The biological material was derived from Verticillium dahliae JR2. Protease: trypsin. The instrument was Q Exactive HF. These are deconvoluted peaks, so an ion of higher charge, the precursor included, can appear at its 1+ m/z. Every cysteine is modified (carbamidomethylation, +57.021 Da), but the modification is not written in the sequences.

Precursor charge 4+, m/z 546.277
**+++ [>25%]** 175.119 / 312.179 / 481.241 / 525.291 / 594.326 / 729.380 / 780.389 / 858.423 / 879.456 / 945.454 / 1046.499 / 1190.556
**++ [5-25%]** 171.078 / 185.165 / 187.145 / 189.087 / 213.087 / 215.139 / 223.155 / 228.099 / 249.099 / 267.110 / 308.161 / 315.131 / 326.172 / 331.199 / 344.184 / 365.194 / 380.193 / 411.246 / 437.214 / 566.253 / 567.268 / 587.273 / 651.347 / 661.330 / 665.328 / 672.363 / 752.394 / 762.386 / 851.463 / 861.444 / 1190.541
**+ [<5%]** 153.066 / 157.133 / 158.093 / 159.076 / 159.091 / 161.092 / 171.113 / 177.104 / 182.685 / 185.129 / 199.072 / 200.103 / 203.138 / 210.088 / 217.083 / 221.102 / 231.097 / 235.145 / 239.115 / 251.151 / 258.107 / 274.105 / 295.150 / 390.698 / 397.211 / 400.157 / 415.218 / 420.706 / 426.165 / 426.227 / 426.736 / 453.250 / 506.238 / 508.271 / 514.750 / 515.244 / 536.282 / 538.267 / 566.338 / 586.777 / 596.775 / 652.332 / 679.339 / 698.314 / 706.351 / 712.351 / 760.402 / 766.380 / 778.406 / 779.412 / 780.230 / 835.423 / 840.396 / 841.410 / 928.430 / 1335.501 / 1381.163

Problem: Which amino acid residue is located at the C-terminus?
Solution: R, arginine.

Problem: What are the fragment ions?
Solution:
y1 +R 175.119
y2 +H 312.179
y3 +V 411.246
y4 +N 525.291
y5 +F 672.363
y6 +G 729.380
y6^2+ 365.194
y7 +E 858.423
y8 +S 945.454
y9 +T 1046.499
y10^2+ +S 567.268
y11 +G 1190.556
y14^2+ +EVI 766.380
b2 +TL 215.139
b3 +E 344.184
b4 +H 481.241
b5 +I 594.326
b6 +G 651.347
b7 +E 780.389
b7^2+ 390.698
b8 +V 879.456
y1-17 158.093
y2-17 295.150
y6-17 712.351
y7-18^2+ 420.706
y8-17 928.430
y9-18^2+ 514.750
y9-17^2+ 515.244
y11-18^2+ 586.777
y11-17^2+ 587.273
b7-18 762.386
b8-18 861.444
a2 187.145
a7 752.394
a8 851.463
ST-28 internal 161.092
ST-18 internal 171.078
IG internal 171.113
ST internal 189.087
SE-18 internal 199.072
SE internal 217.083
HI-28 internal 223.155
EH-28 internal 239.115
EH-18 internal 249.099
HI internal 251.151
EH internal 267.110
SEG internal 274.105
LEH internal 380.193
EHIG internal 437.214

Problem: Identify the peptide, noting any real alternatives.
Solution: TLEHIGEVIGSTSEGFNVHR, 99%

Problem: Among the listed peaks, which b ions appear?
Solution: b2, b3, b4, b5, b6, b7 and b8.

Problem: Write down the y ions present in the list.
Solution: y1, y2, y3, y4, y5, y6, y7, y8, y9, y10, y11 and y14.